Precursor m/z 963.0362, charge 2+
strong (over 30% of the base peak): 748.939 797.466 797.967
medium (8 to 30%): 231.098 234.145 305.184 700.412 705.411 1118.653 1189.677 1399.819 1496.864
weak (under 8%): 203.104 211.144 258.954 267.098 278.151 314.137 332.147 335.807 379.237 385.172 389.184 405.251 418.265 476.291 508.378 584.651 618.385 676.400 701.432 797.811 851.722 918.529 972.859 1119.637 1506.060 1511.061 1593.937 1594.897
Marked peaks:
a2 203.104
internal PL 211.144
b2 231.098
y2 234.145
y3 305.184
b3-H2O 314.137
b3 332.147
internal PPLA 379.237
internal PPPL 405.251
y4 418.265
internal PPPLA 476.291
y5 618.385
y13 2+ 700.412
y6 705.411
y14 2+ 748.939
y15 2+ 797.466
y15 2+ isotope 797.967
y8 918.529
y10 1118.653
y11 1189.677
y13 1399.819
y14 1496.864
y15 1593.937
Best match: TETPPPLASLNVSK(lac)LASK
Posterior probability: 90%
Mods: lactylation on K14; Elemental formula: C85H145N21O29; Monoisotopic mass: 1924.0517 Da; Explained intensity: 84%; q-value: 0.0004; Source protein: Protein LSM12 (LSM12, Q3MHD2); Measured neutral mass: 1924.058 Da

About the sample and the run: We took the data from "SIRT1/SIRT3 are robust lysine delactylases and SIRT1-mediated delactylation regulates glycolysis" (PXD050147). The sample was taken from Homo sapiens. Conditions of this sample: strain: HepG2; material: cells; health: hepatoblastoma; genotype: SIRT1 knockout; extract: lysine lactylation peptide enrichment (pan anti-Kla). Proteolytic enzyme: trypsin. Instrument = Q Exactive HF; fragmentation = HCD.